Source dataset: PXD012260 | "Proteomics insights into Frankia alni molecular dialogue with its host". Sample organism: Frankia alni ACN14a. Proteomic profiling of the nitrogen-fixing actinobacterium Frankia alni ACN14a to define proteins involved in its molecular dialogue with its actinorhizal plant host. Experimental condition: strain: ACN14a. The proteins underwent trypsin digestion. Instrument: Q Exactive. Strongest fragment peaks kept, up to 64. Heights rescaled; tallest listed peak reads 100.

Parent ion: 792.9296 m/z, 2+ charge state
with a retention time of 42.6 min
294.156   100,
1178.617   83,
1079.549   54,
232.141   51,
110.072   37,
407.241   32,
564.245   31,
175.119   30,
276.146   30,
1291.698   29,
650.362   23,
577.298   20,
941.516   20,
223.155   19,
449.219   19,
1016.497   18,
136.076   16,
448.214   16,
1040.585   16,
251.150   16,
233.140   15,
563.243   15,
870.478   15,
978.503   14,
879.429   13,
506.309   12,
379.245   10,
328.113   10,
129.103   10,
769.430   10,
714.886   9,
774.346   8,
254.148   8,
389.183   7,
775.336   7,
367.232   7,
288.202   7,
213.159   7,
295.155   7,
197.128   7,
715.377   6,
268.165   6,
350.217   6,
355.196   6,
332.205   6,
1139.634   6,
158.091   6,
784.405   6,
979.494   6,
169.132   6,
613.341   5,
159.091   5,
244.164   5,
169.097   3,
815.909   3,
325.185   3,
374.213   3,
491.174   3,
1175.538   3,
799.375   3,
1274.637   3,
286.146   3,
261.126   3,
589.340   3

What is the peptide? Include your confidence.
GVHIVTVNDYLAQR
Chance of being right: 99%

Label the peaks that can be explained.
ion	m/z
b3	294.156
y10	1178.617
y9	1079.549
immonium H	110.072
b4	407.241
y1	175.119
b3-H2O	276.146
y11	1291.698
y5	650.362
internal HI-CO	223.155
immonium Y	136.076
internal HI	251.150
y8	978.503
y7	879.429
b5	506.309
a4	379.245
a2	129.103
y12++	714.886
internal IV	213.159
internal VHI	350.217
y1-NH3	158.091
y3	374.213
b6-H2O	589.340
Another precursor seems to contribute: M[+15.9949]LQQETPDDYVVATGVTHSIR, 3+, precursor 792.72. Ions: b2 261.126, y2 288.202, b3 389.183, y5 613.341, y7 769.430, y8 870.478, y9 941.516, y10 1040.585